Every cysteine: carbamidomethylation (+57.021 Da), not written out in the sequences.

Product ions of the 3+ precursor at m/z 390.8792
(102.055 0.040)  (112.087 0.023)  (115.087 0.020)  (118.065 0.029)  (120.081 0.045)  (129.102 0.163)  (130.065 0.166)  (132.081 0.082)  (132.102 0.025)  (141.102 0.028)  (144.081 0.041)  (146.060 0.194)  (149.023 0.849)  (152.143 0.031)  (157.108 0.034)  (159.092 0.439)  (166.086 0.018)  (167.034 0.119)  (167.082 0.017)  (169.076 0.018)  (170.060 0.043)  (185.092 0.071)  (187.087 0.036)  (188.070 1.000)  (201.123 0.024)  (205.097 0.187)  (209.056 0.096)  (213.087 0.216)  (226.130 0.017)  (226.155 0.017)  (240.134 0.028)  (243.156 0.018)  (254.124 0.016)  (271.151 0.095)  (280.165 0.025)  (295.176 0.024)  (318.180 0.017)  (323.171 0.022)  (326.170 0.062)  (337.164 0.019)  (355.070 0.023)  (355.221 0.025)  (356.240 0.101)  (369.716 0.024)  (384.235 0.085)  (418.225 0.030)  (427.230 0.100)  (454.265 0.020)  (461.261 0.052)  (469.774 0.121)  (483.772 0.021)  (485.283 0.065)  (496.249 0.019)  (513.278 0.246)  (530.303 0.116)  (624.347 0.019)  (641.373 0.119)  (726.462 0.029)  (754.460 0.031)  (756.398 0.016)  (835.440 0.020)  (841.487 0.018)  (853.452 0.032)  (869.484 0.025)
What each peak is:
205.097 y1
318.180 y2
271.151 b2
384.235 b3
513.278 b4
641.373 b5
369.716 b6²⁺
853.452 b7
427.230 b7²⁺
483.772 b8²⁺
187.087 y1-H2O
254.124 b2-NH3
496.249 b4-NH3
624.347 b5-NH3
835.440 b7-H2O
418.225 b7-H2O²⁺
243.156 a2
356.240 a3
485.283 a4
326.170 internal PDL
454.265 internal KPDL
102.055 imm. E
112.087 imm. R-NH3
159.092 imm. W
Peptide call: RNIEKPDLW (99%)
Calculated monoisotopic mass: 1169.6193 Da; Intensity explained: 32%; Order not shown by the fragments: R1-N2

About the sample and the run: The sample under study is from Macrostomum lignano. The sample: strain: DV1; material: adhesive footprints. Protein cleavage by chymotrypsin. Fragmentation by HCD; spectra measured on Q Exactive.